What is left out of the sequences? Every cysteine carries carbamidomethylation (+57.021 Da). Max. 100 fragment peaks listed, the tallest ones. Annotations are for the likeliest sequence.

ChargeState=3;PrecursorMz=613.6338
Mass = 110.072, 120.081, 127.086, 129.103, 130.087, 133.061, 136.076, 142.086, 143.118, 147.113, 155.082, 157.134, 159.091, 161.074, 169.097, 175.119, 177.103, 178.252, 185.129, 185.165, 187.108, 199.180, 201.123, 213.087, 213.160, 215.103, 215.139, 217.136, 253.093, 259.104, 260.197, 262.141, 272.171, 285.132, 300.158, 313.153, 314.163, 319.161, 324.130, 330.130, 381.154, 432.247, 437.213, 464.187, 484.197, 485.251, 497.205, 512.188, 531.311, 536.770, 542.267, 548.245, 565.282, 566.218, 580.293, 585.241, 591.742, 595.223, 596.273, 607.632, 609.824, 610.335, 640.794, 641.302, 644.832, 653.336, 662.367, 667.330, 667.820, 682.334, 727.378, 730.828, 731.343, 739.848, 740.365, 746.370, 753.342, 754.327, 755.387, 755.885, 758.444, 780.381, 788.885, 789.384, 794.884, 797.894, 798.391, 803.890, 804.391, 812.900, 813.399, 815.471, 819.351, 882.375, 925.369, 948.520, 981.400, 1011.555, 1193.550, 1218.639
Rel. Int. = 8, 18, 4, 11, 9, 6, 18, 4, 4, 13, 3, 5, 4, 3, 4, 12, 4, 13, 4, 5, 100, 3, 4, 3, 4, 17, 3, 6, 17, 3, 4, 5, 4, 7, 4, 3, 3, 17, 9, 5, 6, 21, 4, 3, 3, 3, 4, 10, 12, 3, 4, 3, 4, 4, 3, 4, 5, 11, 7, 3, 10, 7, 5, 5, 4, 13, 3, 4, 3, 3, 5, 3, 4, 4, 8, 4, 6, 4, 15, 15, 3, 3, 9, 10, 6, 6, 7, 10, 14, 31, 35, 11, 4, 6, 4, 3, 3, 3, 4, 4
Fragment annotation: -
Match: no reliable match
Precursor neutral mass: 1837.880 Da

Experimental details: Taxonomy: Moorella thermoacetica ATCC 39073. Conditions of this sample: strain: ATCC 39073. Protein digestion was performed with trypsin. Note that the data were acquired on Orbitrap Fusion Lumos with HCD fragmentation.